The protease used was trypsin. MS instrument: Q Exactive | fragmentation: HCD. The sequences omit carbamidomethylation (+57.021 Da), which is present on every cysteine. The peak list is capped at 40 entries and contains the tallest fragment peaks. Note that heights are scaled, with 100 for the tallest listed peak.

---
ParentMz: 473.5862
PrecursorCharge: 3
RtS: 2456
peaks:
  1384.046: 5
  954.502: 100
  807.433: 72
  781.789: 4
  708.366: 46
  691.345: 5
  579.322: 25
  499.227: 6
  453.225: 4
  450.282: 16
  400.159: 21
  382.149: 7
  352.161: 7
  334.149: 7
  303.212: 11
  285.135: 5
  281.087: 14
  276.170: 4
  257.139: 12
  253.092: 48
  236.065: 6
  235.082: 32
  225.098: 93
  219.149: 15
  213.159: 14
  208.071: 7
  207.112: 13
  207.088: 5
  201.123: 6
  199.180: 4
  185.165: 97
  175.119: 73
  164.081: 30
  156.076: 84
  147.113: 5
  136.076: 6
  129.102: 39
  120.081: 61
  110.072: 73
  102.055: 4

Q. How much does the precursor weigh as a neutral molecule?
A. 1417.737 Da, where the mass equals 3 times (m/z − 1.00728).

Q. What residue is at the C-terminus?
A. R = arginine.

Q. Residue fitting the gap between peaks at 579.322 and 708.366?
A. Between the peaks lies a gap of 129.044, matching glutamate (E), for which the residue mass is 129.043.

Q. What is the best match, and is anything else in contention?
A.
#1 LVDHFVEEFKR [secure]

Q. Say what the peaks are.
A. 102.055 [immonium E], 110.072 [immonium H], 120.081 [immonium F], 175.119 [y(1)+], 185.165 [a(2)+], 213.159 [b(2)+], 225.098 [int. DH-CO], 253.092 [int. DH], 257.139 [int. HF-CO], 276.170 [int. FK], 285.135 [int. HF], 303.212 [y(2)+], 352.161 [int. VDH], 400.159 [int. DHF], 450.282 [y(3)+], 499.227 [int. VDHF], 579.322 [y(4)+], 691.345 [y(5)-NH3+], 708.366 [y(5)+], 807.433 [y(6)+], 954.502 [y(7)+]

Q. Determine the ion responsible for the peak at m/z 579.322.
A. m/z 579.322, ion y(4)+, the last 4 residues (EFKR), charge 1+.

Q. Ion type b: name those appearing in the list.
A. b2.

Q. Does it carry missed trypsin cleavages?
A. 1: after K10.